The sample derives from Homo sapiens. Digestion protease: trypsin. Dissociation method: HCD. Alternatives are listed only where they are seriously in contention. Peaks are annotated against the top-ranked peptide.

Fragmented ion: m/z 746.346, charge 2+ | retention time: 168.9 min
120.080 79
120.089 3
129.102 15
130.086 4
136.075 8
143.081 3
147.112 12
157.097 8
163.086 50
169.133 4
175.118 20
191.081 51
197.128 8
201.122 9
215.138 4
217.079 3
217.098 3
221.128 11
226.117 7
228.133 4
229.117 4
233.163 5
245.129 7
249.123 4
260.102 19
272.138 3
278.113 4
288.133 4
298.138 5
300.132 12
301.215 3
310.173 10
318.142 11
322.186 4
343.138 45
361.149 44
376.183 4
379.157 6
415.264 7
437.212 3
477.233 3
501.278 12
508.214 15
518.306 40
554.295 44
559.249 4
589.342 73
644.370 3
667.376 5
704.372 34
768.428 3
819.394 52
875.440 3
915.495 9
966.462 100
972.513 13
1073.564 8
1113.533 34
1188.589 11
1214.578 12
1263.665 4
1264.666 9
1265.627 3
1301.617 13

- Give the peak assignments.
  Imm-F (120.080); a1 (163.086); int PV-CO (169.133); y1 (175.118); b1 (191.081); int PV (197.128); int TF-CO (221.128); int TF (249.123); b2-H2O (260.102); b2 (278.113); y2 (322.186); b3-H2O (361.149); b3 (379.157); y4-NH3 (501.278); b4-H2O (508.214); y4 (518.306); y5 (589.342); y6 (704.372); y7 (819.394); y8 (966.462); y9 (1113.533); y10 (1214.578); y11 (1301.617)

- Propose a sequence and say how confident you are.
  [Carbamyl]-FSTFFDDAPVFR
Est. probability: 99%

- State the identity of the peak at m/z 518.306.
  The peak at m/z 518.306 is the ion y4, which here means the last 4 residues (PVFR), charge 1+.